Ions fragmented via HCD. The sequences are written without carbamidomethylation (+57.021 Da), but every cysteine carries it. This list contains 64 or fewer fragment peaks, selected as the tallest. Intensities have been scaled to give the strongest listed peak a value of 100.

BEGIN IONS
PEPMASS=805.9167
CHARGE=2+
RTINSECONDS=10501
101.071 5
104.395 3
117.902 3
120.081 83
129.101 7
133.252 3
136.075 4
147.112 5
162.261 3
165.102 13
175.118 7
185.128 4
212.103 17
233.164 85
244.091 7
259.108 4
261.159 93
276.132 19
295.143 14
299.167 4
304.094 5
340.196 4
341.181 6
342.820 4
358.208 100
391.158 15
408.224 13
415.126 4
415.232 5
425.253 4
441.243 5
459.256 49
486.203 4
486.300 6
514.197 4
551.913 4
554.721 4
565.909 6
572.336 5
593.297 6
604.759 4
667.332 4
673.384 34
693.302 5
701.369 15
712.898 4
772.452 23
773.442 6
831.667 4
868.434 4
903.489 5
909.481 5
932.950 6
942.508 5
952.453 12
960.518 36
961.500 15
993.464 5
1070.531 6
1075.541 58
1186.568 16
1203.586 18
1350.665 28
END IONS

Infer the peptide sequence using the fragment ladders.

With a charge of 2+, the precursor at m/z 805.9167 amounts to 1609.819 Da as a neutral molecule.

y series (read from the C-terminus; start 19.018, water plus a proton):
y1 147.112: +128.094 = K
y3 358.208: +211.096 = tentatively N + P, order unknown
y4 459.256: +101.048 = T
y5 572.336: +113.080 = L/I
y6 673.384: +101.048 = T
y7 772.452: +99.068 = V
y8 903.489: +131.037 = M
y9 960.518: +57.029 = G
y10 1075.541: +115.023 = D
y11 1203.586: +128.045 = Q
Beyond the last y ion, up to the whole peptide (MH+): 407.24 = a gap, left open

In the b series, reading runs from the N-terminus and begins at a proton (1.007):
b2 261.159: +260.152 = tentatively F + L/I, order unknown
b3 408.224: +147.065 = F
b? 1350.665: +942.441 = a gap, left open
Delta mass, final b ion to full peptide (MH+ minus water): 242.15 = tentatively K + N, order unknown

Given the precursor mass, the b ion at 1350.665 and the y ion at 358.208 break bonds that are 97.04 apart: P
Given the precursor mass, the b ion at 1350.665 and the y ion at 147.112 break bonds that are 114.06 apart: N

These steps get as far as <260.152>FQDGMVTLTPNK, leaving the gaps open. L = Leu or Ile.

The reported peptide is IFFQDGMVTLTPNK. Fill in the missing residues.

IF accounts for the 260.152 gap (calc. 260.152).
Peptide mass: 1609.817 Da (calculated).

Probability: 0.99
Peak assignments: imm Q at 101.071 | imm F at 120.081 | y1-H2O at 129.101 | y1 at 147.112 | internal PN at 212.103 | a2 at 233.164 | internal QD at 244.091 | b2 at 261.159 | internal FQ at 276.132 | internal FF at 295.143 | internal DGM at 304.094 | y3-H2O at 340.196 | y3-NH3 at 341.181 | y3 at 358.208 | internal FQD at 391.158 | b3 at 408.224 | y4-H2O at 441.243 | y4 at 459.256 | y5 at 572.336 | y11-H2O²⁺ at 593.297 | y12-NH3²⁺ at 667.332 | y6 at 673.384 | y7 at 772.452 | y8 at 903.489 | y9-H2O at 942.508 | y9 at 960.518 | y10 at 1075.541 | y11-NH3 at 1186.568 | y11 at 1203.586 | b12 at 1350.665